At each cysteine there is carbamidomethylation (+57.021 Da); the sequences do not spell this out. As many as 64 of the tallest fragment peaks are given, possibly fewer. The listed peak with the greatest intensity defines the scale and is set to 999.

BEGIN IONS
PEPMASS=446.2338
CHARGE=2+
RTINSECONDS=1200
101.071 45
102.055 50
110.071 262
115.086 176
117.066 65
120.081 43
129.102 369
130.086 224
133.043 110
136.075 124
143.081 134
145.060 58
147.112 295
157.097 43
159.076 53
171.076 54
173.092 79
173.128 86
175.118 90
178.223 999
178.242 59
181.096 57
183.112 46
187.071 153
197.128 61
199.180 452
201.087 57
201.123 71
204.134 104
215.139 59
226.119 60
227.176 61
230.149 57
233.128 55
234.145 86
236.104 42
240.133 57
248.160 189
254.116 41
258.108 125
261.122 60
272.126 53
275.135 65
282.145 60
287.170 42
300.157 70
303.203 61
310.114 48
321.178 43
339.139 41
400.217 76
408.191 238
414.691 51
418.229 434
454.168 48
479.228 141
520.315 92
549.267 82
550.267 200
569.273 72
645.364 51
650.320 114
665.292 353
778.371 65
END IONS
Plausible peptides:
* LLDAACTK	0.99
Calculated monoisotopic mass: 890.4532 Da
Mass error: -0.1 ppm
Backbone bonds with an ion: 7 of 7
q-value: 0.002
Identified fragments: [(129.102, "y1-H2O"), (130.086, "y1-NH3"), (133.043, "imm(C(cam))"), (147.112, "y1"), (199.180, "a2"), (227.176, "b2"), (230.149, "y2-H2O"), (248.160, "y2"), (258.108, "DAA internal"), (300.157, "LDA internal"), (408.191, "y3"), (479.228, "y4"), (550.267, "y5"), (665.292, "y6"), (778.371, "y7")]

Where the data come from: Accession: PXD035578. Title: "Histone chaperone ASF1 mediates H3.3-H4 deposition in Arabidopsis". Organism of origin: Arabidopsis thaliana. Sample conditions: strain: Col-0; method: IP-MS, 140 min gradient, Orbitrap. The peptides come from proteins digested with trypsin. Fragment ions were generated by HCD.